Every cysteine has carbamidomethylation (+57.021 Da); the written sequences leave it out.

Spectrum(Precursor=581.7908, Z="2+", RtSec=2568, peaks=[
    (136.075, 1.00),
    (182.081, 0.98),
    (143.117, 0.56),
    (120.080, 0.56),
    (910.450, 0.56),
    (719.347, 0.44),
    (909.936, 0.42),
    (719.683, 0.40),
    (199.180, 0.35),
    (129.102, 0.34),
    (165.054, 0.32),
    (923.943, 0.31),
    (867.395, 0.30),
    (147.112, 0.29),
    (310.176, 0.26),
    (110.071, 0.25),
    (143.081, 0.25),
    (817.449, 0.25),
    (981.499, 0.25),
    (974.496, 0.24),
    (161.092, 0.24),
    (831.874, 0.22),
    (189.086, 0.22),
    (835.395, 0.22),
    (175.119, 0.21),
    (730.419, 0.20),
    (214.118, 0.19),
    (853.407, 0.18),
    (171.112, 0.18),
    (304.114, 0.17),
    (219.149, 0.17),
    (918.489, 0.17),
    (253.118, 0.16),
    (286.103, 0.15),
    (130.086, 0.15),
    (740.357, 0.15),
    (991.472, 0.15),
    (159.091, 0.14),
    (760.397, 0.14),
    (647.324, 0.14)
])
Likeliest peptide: STDVLHSLGAY (0.99)
Modified residues: none; Monoisotopic mass: 1161.5666 Da; Mass error: +0.4 ppm; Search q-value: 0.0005; Cleavage: one end was not made by the enzyme; Order not fixed by the main ion series: S1-T2, L5-S7, L8-G9
Identified fragments:
182.081	y1
253.118	y2
760.397	y7
974.496	y9
189.086	b2
304.114	b3
740.357	b7
910.450	b9
981.499	b10
286.103	b3-H2O
161.092	a2
110.071	imm. H
136.075	imm. Y

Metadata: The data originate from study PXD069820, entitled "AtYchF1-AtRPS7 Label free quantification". Sample from Arabidopsis thaliana. Digest: trypsin. How were the spectra acquired? On Orbitrap Fusion Lumos, using HCD.